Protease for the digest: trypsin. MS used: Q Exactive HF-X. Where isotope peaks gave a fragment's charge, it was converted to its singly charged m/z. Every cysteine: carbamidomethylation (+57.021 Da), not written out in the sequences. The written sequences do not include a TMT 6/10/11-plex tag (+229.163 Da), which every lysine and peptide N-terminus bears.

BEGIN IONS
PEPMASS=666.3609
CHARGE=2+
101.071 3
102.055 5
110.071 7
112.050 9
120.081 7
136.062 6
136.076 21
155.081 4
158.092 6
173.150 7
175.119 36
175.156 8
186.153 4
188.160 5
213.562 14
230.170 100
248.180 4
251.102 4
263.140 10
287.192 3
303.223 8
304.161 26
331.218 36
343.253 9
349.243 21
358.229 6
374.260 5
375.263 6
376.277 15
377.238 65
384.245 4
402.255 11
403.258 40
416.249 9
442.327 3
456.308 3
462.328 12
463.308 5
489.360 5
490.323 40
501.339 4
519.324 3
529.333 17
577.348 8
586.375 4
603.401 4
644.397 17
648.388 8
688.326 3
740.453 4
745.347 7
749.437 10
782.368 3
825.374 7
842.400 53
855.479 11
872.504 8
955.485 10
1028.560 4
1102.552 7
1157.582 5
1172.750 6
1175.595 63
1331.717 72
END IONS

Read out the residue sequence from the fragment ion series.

Precursor at m/z 666.3609 and 2+, hence neutral mass 1330.707 Da.

From the C-terminus, the y series, with water plus one proton (19.018) as its origin:
y1 175.119: +156.101 = R
y2 304.161: +129.042 = E
y? 688.326: +384.165 = an unresolved gap
y? 745.347: +57.021 = G
y? 842.400: +97.053 = P
y? 955.485: +113.085 = L/I
Difference between MH+ and the last y ion: 376.23 = F with the terminal +229.16

b ladder, starting at 1.007 for a proton, read from the N-terminus:
b1 377.238: +376.231 = F with the terminal +229.16
b2 490.323: +113.085 = L/I
b4 644.397: +154.074 = a gap (could be G + P, in either order)
b? 1028.560: +384.163 = an unresolved gap
Last b ion to whole peptide (MH+, less water): 285.14 = a gap (could be E + R, or V + W, in either order)

So far the sequence reads FLPG<gap 384.163>ER, with masses in place of the unread parts. L = Leu or Ile.

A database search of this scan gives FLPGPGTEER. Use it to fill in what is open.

PGTE weighs 384.164, for the gap of 384.163.
Calculated mass 1330.708 Da; observed 1330.707 Da.

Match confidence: very high, 99%
What each peak is:
mz,ion
175.119,y1
304.161,y2
688.326,y6
745.347,y7
842.400,y8
955.485,y9
377.238,b1
490.323,b2
644.397,b4
1028.560,b8
158.092,y1-NH3
825.374,y8-NH3
349.243,a1
462.328,a2
1331.717,p
102.055,immonium E
120.081,immonium F
230.170,cleaved tag